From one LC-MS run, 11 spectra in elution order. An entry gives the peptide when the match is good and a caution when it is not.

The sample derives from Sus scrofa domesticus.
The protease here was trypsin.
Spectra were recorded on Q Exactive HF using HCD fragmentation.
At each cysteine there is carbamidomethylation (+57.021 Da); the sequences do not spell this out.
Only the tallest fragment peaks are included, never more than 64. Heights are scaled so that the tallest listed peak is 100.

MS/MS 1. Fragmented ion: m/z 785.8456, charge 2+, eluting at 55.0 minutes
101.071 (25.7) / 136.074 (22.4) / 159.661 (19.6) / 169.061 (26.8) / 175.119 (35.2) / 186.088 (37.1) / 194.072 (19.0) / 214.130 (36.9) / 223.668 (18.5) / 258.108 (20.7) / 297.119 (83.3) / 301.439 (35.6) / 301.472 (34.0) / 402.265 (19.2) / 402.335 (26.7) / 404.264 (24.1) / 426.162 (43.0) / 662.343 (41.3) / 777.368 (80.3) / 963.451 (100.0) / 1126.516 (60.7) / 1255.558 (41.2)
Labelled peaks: 963.451 is y7; 297.119 is b3-H2O; 777.368 is y6; 1126.516 is y8; 426.162 is b4-H2O; 662.343 is y5; 1255.558 is y9; 186.088 is int(GQ); 169.061 is b2-H2O; 101.071 is Q immonium; 404.264 is y3; 136.074 is Y immonium; 258.108 is int(QE)
Proposed peptide: EGQEYWDEETRK at M+1
Confidence: secure
Not ruled out: n/a
Backbone bonds with an ion: 6 of 11
Observed mass: 1569.677 Da (M+1 peak)
Residues whose order the peaks leave open: E1-Q3, T10-K12

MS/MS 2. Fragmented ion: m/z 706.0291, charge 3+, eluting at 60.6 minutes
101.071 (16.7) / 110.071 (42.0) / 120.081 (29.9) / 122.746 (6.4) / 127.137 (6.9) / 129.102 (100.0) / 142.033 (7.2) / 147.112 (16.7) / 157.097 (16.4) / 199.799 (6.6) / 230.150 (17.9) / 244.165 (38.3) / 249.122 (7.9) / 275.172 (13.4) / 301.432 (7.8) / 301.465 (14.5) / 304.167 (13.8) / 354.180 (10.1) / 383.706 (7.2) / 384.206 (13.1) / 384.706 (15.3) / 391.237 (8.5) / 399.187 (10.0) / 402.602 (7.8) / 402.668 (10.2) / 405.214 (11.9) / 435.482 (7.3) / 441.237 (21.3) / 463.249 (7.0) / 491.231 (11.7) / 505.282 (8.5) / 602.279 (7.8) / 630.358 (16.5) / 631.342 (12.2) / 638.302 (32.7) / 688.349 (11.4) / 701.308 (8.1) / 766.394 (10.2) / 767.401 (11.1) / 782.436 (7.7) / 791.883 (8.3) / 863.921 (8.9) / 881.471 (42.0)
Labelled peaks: 129.102 is a2; 110.071 is H immonium; 881.471 is y7; 244.165 is y2; 638.302 is int(PQQHF); 120.081 is F immonium; 441.237 is y7++; 230.150 is int(TK); 147.112 is y1; 101.071 is Q immonium; 630.358 is b6; 157.097 is b2; 304.167 is b3; 405.214 is b4; 354.180 is int(QPQ); 399.187 is int(PVDS); 391.237 is y3; 249.122 is int(FT)
Proposed peptide: GVFTKPVDSSSQPQQHFPK at M+2
Confidence: probable
Not ruled out: n/a
Backbone bonds with an ion: 8 of 18
Observed mass: 2115.065 Da (M+2 peak)
Residues whose order the peaks leave open: G1-V2, K5-P6, V7-Q12, P13-H16

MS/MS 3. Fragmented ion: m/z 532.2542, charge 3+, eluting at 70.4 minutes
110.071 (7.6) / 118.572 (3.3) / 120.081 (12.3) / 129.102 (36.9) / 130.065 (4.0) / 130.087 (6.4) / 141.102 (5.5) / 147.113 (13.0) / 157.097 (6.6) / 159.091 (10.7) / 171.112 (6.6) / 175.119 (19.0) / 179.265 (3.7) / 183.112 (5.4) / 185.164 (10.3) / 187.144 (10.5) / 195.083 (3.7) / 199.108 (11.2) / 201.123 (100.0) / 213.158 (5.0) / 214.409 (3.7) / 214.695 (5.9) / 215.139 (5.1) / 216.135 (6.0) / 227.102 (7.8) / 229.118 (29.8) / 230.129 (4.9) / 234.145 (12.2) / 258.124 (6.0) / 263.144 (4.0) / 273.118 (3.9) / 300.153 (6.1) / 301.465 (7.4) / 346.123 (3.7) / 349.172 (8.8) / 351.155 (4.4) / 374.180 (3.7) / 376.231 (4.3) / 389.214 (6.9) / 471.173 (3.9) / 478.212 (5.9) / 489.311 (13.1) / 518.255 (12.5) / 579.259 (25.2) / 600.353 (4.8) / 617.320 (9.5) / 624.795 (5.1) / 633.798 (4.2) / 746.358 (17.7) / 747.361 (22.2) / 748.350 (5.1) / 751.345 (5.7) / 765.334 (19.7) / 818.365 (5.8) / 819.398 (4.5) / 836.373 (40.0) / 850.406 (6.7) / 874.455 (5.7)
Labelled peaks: 747.361 is y6 M+1; 175.119 is y1; 746.358 is y6; 518.255 is y4; 120.081 is F immonium; 199.108 is b2; 617.320 is y5; 389.214 is y3; 171.112 is a2; 300.153 is a3; 874.455 is y7; 624.795 is y10-NH3++; 273.118 is y2-NH3
Proposed peptide: TPEEDFKEVEVDR at M+2
Confidence: secure
Not ruled out: n/a
Backbone bonds with an ion: 7 of 12
Observed mass: 1593.741 Da (M+2 peak)
Residues whose order the peaks leave open: T1-P2, E3-F6, V11-D12

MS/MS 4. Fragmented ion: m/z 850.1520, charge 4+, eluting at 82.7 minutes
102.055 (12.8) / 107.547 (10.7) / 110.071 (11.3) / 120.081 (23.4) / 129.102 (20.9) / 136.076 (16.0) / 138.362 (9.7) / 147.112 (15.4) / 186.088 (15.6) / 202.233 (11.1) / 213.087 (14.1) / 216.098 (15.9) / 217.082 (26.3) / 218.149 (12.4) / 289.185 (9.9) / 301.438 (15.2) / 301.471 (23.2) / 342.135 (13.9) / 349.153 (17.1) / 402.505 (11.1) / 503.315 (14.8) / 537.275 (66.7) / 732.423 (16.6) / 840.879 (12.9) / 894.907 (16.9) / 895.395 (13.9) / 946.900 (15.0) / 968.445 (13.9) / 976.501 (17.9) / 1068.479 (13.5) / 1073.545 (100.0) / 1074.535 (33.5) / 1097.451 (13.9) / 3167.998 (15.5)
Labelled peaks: 1073.545 is y10; 537.275 is y10++; 217.082 is b2; 120.081 is F immonium; 129.102 is y1-H2O; 976.501 is y9; 894.907 is b16++; 732.423 is y7; 216.098 is int(SQ); 186.088 is int(GQ); 147.112 is y1; 503.315 is y5; 213.087 is int(PD); 968.445 is b17++; 1068.479 is b19++; 102.055 is E immonium; 218.149 is y2; 289.185 is y3
Proposed peptide: TDSQEAGQKIEKEESQFEASTPDETQTIAAK at M+1
Confidence: probable
Not ruled out: n/a
Backbone bonds with an ion: 11 of 30
Observed mass: 3396.579 Da (M+1 peak)
Residues whose order the peaks leave open: T1-D2, S3-Q16, E18-A19, S20-T21, D23-E24, T25-Q26, T27-I28

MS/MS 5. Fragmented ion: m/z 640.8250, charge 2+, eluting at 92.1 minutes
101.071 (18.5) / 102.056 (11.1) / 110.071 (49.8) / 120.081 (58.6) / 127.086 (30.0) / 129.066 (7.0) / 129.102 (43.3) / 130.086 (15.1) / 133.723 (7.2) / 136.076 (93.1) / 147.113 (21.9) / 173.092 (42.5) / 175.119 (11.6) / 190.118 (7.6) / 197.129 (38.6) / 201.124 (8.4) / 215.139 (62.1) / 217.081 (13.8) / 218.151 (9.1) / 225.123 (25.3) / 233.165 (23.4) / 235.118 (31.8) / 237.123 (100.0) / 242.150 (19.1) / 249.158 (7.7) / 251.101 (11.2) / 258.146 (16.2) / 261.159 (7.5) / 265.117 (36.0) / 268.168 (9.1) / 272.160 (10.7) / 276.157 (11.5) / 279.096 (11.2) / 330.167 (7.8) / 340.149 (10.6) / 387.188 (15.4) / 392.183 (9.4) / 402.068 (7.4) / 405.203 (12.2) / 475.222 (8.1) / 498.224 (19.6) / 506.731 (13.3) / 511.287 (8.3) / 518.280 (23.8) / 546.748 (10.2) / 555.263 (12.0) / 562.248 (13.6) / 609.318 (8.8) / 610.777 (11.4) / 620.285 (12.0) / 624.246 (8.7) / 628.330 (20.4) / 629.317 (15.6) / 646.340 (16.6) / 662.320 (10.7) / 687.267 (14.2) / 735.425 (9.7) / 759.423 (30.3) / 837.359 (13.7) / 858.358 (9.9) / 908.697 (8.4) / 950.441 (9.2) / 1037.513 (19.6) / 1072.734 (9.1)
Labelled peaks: 136.076 is Y immonium; 215.139 is a2; 129.102 is y1-H2O; 759.423 is y6; 225.123 is b2-H2O; 518.280 is y4; 147.113 is y1; 628.330 is y5-H2O; 1037.513 is y8; 101.071 is Q immonium; 646.340 is y5; 258.146 is y2-H2O; 629.317 is y5-NH3; 387.188 is y3-H2O; 130.086 is y1-NH3; 276.157 is y2; 102.056 is a1; 340.149 is b3-H2O; 392.183 is int(LDY); 330.167 is a3
Proposed peptide: ELDYIQLEEK at M+1
Confidence: secure
Not ruled out: n/a
Backbone bonds with an ion: 6 of 9
Observed mass: 1279.635 Da (M+1 peak)
Residues whose order the peaks leave open: E1-L2, D3-Y4, L7-E8

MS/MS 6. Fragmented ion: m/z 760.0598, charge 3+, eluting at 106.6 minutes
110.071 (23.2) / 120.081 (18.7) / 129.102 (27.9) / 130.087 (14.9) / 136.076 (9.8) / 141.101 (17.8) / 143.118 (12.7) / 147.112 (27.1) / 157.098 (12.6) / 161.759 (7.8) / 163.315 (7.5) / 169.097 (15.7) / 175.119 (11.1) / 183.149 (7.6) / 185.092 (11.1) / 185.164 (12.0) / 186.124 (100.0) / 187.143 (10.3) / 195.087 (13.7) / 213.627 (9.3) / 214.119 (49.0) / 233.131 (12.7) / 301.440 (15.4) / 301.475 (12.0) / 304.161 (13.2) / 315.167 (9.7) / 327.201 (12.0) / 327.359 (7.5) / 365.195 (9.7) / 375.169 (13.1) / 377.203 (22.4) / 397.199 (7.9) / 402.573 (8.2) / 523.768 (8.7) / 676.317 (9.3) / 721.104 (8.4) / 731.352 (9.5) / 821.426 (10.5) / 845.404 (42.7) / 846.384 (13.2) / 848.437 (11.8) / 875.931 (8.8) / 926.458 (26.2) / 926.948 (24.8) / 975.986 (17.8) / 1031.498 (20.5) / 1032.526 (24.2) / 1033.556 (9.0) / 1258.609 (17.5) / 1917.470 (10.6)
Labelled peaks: 186.124 is a2; 214.119 is b2; 129.102 is y1-H2O; 147.112 is y1; 926.458 is y15++; 1032.526 is y17++; 377.203 is y3; 975.986 is y16++; 130.087 is y1-NH3; 327.201 is b3; 136.076 is Y immonium; 875.931 is y14++
Proposed peptide: NVLVTLYERDENNNLLTEK at M+1
Confidence: probable
Not ruled out: n/a
Backbone bonds with an ion: 6 of 18
Observed mass: 2277.158 Da (M+1 peak)
Residues whose order the peaks leave open: N1-V2, L6-L16, T17-E18

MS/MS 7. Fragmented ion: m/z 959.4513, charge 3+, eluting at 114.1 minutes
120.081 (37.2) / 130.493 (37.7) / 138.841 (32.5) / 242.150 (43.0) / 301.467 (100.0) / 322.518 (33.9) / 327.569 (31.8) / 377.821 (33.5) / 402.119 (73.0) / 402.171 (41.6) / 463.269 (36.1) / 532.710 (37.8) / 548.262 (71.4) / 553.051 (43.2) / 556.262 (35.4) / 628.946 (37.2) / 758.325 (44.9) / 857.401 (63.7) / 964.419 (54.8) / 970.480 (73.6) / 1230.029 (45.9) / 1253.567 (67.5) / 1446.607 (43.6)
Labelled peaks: 970.480 is b8; 548.262 is y5; 857.401 is b7; 964.419 is y8; 758.325 is b6; 120.081 is F immonium
Proposed peptide: FLCEAHVLPAAETACLQETWTGNEK at M+1
Confidence: uncertain
Not ruled out: n/a
Observed mass: 2875.332 Da (M+1 peak)

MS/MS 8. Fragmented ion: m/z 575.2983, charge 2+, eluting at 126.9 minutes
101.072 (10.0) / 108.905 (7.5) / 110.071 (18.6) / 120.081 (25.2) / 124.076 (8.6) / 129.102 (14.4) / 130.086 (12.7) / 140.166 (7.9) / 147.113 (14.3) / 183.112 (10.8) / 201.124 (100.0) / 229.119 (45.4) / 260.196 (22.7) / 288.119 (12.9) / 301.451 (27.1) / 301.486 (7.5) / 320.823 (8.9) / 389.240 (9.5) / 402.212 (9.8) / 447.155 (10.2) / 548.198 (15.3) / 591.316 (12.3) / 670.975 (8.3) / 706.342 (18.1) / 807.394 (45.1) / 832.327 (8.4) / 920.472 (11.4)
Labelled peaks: 201.124 is a2; 229.119 is b2; 807.394 is y7; 260.196 is y2; 706.342 is y6; 129.102 is y1-H2O; 147.113 is y1; 288.119 is int(TDA); 130.086 is y1-NH3; 591.316 is y5; 920.472 is y8; 447.155 is int(DAME); 389.240 is y3
Proposed peptide: DLITDAMEIK at M+1
Confidence: secure
Not ruled out: n/a
Backbone bonds with an ion: 7 of 9
Observed mass: 1148.582 Da (M+1 peak)
Residues whose order the peaks leave open: D1-L2, A6-M7

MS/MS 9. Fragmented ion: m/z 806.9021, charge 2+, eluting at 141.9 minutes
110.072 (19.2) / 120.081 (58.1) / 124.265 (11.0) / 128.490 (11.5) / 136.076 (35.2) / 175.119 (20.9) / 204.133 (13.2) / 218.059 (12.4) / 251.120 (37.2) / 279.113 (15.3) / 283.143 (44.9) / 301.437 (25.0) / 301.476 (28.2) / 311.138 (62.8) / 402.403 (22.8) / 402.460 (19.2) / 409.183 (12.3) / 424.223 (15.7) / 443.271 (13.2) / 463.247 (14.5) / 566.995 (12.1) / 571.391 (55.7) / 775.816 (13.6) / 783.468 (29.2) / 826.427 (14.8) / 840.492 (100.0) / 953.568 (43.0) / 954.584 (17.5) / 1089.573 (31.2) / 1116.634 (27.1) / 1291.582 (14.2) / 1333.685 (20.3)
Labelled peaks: 840.492 is y8; 120.081 is F immonium; 571.391 is y5; 953.568 is y9; 251.120 is a2; 136.076 is Y immonium; 783.468 is y7; 1116.634 is y10; 175.119 is y1; 1333.685 is y12; 279.113 is b2; 218.059 is int(GC)
Proposed peptide: MFGCYLGPDGLLLR at M+1
Confidence: secure
Not ruled out: n/a
Backbone bonds with an ion: 7 of 13
Observed mass: 1611.790 Da (M+1 peak)
Residues whose order the peaks leave open: M1-F2, G3-C4, P8-D9, G10-L13

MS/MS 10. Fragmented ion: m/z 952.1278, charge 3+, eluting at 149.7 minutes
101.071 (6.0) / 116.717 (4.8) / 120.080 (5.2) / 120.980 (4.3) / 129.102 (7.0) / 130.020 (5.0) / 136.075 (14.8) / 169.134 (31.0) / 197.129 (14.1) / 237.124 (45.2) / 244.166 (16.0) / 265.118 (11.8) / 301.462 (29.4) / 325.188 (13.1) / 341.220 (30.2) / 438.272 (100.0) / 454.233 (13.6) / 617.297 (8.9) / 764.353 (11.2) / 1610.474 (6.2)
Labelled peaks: 438.272 is y4; 237.124 is a2; 169.134 is int(PV-CO); 341.220 is y3; 244.166 is y2; 136.075 is Y immonium; 197.129 is int(PV); 454.233 is int(PVQE); 325.188 is int(PVQ); 265.118 is b2; 617.297 is int(PVQEY); 129.102 is y1-H2O; 101.071 is Q immonium; 120.080 is F immonium
Proposed peptide: TYPVQEYFLEDCIQMTHFIPPPK at M+1
Confidence: uncertain
Not ruled out: n/a
Observed mass: 2853.362 Da (M+1 peak)

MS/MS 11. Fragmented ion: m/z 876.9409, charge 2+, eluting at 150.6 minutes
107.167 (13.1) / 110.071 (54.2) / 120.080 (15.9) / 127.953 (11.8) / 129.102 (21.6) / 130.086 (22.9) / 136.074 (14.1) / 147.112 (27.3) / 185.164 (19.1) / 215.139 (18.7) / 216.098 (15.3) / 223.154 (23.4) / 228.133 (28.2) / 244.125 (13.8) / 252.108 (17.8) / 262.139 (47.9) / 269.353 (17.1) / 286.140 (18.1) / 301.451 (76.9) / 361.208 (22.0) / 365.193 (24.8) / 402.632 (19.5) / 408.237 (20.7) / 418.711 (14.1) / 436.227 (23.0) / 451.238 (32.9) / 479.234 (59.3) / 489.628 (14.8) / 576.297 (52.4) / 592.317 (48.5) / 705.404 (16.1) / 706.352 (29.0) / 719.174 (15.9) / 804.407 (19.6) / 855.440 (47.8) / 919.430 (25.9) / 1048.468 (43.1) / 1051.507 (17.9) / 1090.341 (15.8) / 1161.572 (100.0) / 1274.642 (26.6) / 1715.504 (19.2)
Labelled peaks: 1161.572 is y10; 479.234 is b4; 110.071 is H immonium; 576.297 is y5; 592.317 is b5; 262.139 is y2; 1048.468 is y9; 451.238 is a4; 706.352 is y12++; 228.133 is b2; 147.112 is y1; 1274.642 is y11; 919.430 is y8; 365.193 is int(INH); 130.086 is y1-NH3; 361.208 is y3; 129.102 is y1-H2O; 804.407 is y7; 252.108 is int(NH); 705.404 is b6; 216.098 is int(TN); 244.125 is y2-H2O
Proposed peptide: [Carbamyl]-AINHILEDLDTNVDK
Confidence: probable
Not ruled out: n/a
Backbone bonds with an ion: 11 of 14
Observed mass: 1751.867 Da
Residues whose order the peaks leave open: A1-I2, L9-D10, T11-N12